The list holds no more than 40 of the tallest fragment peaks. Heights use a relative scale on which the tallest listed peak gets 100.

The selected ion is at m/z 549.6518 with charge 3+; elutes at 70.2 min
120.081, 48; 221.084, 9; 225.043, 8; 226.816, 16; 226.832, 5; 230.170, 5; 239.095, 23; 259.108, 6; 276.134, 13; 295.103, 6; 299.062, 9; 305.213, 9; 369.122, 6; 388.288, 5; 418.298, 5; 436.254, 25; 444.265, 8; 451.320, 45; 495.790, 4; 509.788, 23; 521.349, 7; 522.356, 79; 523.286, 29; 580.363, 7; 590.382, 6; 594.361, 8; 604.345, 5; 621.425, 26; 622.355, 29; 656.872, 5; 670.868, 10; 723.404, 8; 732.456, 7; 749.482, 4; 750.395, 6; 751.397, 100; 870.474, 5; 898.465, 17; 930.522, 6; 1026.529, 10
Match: [TMTpro]-MSVEFQVAK[TMTpro] (secure)
Chemical formula: C62[13C]14H125N13[15N]4O20S; Calculated monoisotopic mass: 1645.9359 Da; Error: -1.4 ppm; Cleavages seen: 8 of 8; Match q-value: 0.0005; Protein: Cytochrome c domain-containing protein (Bd2529, Q6MK81); Position in protein: 217-225; Organism: Bdellovibrio bacteriovorus; Measured neutral mass: 1645.934 Da
Fragment annotation: 451.32 = y1 +K[TMTpro]; 522.36 = y2 +A; 621.43 = y3 +V; 749.48 = y4 +Q; 436.25 = b1 +[TMTpro]-M; 523.29 = b2 +S; 622.36 = b3 +V; 751.40 = b4 +E; 898.47 = b5 +F; 1026.53 = b6 +Q; 732.46 = y4-NH3; 604.35 = b3-H2O; 594.36 = a3; 723.40 = a4; 870.47 = a5; 276.13 = int. FQ; 120.08 = imm F; 305.21 = intact tag

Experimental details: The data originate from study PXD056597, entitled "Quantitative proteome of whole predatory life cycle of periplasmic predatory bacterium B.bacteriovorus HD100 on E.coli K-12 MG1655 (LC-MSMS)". The sample originates from Bdellovibrio bacteriovorus HD100. Sample details: strain: HD100 and K-12 MG1655; material: cell pellet; genotype: wild type; medium: Ca/HEPES buffer. Peptides were generated by digestion with trypsin. Tandem mass spectra were obtained on Orbitrap Fusion Lumos.